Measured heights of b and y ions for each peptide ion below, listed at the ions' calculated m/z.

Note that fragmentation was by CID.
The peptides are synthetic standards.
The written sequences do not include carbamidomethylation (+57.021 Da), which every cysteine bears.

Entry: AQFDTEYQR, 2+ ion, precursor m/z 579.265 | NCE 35
175.119 1 y1
200.103 23 b2
298.145 1 y4(2+)
303.178 5 y2
347.171 9 b3
406.183 1 y6(2+)
462.198 7 b4
466.241 13 y3
479.717 5 y7(2+)
543.746 3 y8(2+)
563.246 6 b5
595.283 9 y4
692.289 6 b6
696.331 15 y5
811.358 30 y6
855.352 3 b7
958.427 100 y7
983.411 3 b8
1086.485 1 y8

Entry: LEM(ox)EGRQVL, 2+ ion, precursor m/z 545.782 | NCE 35
231.170 3 y2
243.134 9 b2
258.169 1 y4(2+)
351.201 1 y6(2+)
359.229 5 y3
366.671 1 b6(2+)
390.169 5 b3
424.718 22 y7(2+)
430.700 26 b7(2+)
480.234 100 b8(2+)
489.240 6 y8(2+)
515.330 2 y4
519.212 6 b4
572.352 12 y5
576.233 1 b5
701.394 13 y6
732.334 5 b6
848.429 22 y7
860.393 11 b7
959.461 4 b8
977.472 1 y8

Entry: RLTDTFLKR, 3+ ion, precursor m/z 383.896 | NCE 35
152.111 1 y2(2+)
175.119 5 y1
186.124 1 b3(2+)
208.653 2 y3(2+)
243.637 1 b4(2+)
270.192 1 b2
282.187 9 y4(2+)
294.161 1 b5(2+)
303.214 11 y2
332.711 100 y5(2+)
371.240 2 b3
390.224 1 y6(2+)
416.298 29 y3
424.237 1 b7(2+)
440.748 1 y7(2+)
486.267 52 b4
488.285 2 b8(2+)
497.290 3 y8(2+)
563.366 5 y4
587.315 11 b5
664.414 1 y5
734.383 4 b6
779.441 1 y6
847.467 1 b7
880.489 1 y7

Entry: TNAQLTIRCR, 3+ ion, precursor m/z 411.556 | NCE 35
175.119 1 y1
216.098 18 b2
246.129 1 y3(2+)
287.135 6 b3
302.671 2 y4(2+)
335.150 3 y2
353.195 14 y5(2+)
409.737 9 y6(2+)
415.194 1 b4
473.766 31 y7(2+)
491.251 1 y3
509.285 100 y8(2+)
528.278 1 b5
566.306 22 y9(2+)
604.335 1 y4
629.325 1 b6
705.382 1 y5
742.409 1 b7